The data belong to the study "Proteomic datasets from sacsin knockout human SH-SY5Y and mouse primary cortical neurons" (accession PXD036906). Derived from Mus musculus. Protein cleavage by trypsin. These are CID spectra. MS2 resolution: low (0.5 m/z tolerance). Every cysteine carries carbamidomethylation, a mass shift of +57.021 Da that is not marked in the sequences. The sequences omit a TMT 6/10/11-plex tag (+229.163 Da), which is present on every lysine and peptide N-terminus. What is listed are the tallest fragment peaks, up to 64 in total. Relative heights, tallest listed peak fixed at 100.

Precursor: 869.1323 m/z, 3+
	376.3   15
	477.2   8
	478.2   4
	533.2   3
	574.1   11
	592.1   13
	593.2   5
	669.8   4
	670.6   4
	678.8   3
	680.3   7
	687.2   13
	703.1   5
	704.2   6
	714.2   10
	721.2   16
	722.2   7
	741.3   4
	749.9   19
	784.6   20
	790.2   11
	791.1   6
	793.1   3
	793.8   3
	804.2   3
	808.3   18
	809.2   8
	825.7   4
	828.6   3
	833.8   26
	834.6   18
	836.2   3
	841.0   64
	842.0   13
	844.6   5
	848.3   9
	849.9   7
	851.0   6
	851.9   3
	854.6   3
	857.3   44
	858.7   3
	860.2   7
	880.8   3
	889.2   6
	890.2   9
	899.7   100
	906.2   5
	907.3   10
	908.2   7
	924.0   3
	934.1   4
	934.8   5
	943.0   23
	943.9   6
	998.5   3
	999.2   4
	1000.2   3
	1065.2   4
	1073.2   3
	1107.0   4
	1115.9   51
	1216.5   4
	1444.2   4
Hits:
1. TVQEPPGSMSIAASLVSEDTK, secure, 99%
Calculated mass: 2604.3722 Da; Intensity explained: 62%; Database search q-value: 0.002; Protein match: RAB11-binding protein RELCH (Relch, Q148V7)
Marked peaks:
376.3,y1
477.2,y2
592.1,y3
721.2,y4
808.3,y5
907.3,y6
687.2,b4
678.8,b11++
714.2,b12++
749.9,b13++
849.9,b15++
899.7,b16++
943.0,b17++
1115.9,b20++
574.1,y3-H2O
704.2,y4-NH3
790.2,y5-H2O
841.0,b15-H2O++
890.2,y6-NH3 or b16-H2O++
593.2,y3 M+1
722.2,y4 M+1
791.1,y5-H2O M+1
809.2,y5 M+1
908.2,y6 M+1